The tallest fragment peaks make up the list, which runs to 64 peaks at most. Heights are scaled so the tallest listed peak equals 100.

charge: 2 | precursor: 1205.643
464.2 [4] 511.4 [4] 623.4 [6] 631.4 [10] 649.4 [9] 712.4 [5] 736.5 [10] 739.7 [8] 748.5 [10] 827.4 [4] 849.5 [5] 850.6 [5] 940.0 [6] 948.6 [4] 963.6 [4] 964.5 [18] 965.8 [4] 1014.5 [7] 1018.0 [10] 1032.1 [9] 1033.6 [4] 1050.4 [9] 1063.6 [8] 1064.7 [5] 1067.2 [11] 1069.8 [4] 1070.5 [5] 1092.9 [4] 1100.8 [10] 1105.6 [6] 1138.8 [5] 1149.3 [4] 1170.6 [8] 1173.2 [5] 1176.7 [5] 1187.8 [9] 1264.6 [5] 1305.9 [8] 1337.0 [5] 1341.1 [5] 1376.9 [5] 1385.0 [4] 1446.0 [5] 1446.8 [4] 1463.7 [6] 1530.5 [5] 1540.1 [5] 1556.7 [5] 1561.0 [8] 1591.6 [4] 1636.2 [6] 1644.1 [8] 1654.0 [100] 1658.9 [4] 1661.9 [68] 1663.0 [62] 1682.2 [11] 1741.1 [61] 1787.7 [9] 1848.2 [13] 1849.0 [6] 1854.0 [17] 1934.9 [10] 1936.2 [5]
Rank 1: AEIGSVLSPSEFTEISGLLYAVK [0.90]
Mods: none
Formula: C110H176N24O36
Theoretical neutral mass: 2409.2679 Da
Explained intensity: 34%
Cleavages seen: 10 of 22
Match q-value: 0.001
Organism: Bacillus subtilis
Measured neutral mass: 2409.271 Da
Order not fixed by the main ion series: I3-V6, S10-E11, F12-T13, S16-K23
Ions assigned: 739.7: b8-H2O, 850.6: y8, 963.6: y9, 1070.5: b11, 1092.9: y10, 1105.6: y21^2+, 1170.6: y22^2+, 1176.7: y11-NH3, 1556.7: y14, 1561.0: b15, 1654.0: y15, 1741.1: y16, 1854.0: y17

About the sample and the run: The sample derives from Bacillus subtilis subsp. subtilis str. 168. The sample: strain: 168 trp+; material: cells; extract: trypsin digest; method: LTQ Orbitrap Elite, CID. Protease used: trypsin. Fragmentation used: CID. Fragment m/z values are accurate only to about 0.5.